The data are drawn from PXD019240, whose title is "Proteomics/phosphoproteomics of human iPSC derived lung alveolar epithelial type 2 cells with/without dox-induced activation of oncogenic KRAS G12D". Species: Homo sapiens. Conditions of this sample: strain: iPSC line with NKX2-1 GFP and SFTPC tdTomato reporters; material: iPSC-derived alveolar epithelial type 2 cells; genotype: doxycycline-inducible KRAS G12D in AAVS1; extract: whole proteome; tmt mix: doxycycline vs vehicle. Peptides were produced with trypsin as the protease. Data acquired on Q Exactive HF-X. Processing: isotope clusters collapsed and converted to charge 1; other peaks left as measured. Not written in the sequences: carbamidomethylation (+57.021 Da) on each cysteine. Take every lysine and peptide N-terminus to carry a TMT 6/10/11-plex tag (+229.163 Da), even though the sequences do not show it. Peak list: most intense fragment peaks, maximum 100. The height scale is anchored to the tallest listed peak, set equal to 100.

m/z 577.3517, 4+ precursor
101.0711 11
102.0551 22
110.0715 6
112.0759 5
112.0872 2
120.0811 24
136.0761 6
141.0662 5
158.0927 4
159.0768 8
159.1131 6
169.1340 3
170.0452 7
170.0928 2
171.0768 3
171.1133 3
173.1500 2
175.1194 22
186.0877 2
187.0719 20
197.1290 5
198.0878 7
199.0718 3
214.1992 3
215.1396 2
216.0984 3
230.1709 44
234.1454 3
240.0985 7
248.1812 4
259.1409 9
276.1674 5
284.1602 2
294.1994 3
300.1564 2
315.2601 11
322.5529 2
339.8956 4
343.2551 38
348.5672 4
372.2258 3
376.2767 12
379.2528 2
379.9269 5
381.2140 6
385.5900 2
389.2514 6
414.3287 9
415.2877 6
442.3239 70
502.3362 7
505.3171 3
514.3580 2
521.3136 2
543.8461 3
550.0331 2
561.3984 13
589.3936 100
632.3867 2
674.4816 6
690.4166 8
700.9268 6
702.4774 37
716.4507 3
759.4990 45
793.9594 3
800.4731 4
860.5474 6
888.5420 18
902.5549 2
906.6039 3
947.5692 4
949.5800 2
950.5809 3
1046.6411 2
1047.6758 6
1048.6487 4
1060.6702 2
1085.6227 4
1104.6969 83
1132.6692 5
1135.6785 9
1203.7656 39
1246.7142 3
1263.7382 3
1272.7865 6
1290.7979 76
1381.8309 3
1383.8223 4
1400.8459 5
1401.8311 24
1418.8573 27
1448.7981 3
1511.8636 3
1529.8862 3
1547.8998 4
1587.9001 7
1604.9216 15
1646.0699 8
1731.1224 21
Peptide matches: {"LVFLGEQSVGKTSLITR": 0.99}
Elemental formula: C99[13C]8H182N24[15N]2O29
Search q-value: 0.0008
Neutral mass: 2305.378 Da
Order not fixed by the main ion series: T12-S13
Matched peaks: 101.0711 is immonium Q, 102.0551 is immonium E, 112.0872 is immonium R-17, 120.0811 is immonium F, 158.0927 is y_1-17, 159.0768 is int(GE-28), 171.1133 is int(LG), 175.1194 is y_1, 187.0719 is int(GE), 197.1290 is int(IT-18), 198.0878 is int(QS-18), 215.1396 is int(IT), 216.0984 is int(QS), 230.1709 is cleaved tag, 259.1409 is y_2-17, 276.1674 is y_2, 300.1564 is int(LGE), 315.2601 is a_1, 343.2551 is b_1, 372.2258 is y_3-17, 389.2514 is y_3, 414.3287 is a_2, 415.2877 is int(GK), 442.3239 is b_2, 502.3362 is y_4, 514.3580 is int(VGK), 543.8461 is y_8-18^2+, 561.3984 is a_3, 589.3936 is b_3, 674.4816 is a_4, 690.4166 is y_6, 700.9268 is y_11-18^2+, 702.4774 is b_4, 759.4990 is b_5, 793.9594 is y_13-18^2+, 860.5474 is a_6, 888.5420 is b_6, 950.5809 is b_14-18^2+, 1047.6758 is y_7, 1085.6227 is b_8-18, 1104.6969 is y_8, 1203.7656 is y_9, 1272.7865 is y_10-18, 1290.7979 is y_10, 1400.8459 is y_11-18, 1401.8311 is y_11-17, 1418.8573 is y_11, 1529.8862 is y_12-18, 1547.8998 is y_12, 1587.9001 is y_13-17, 1604.9216 is y_13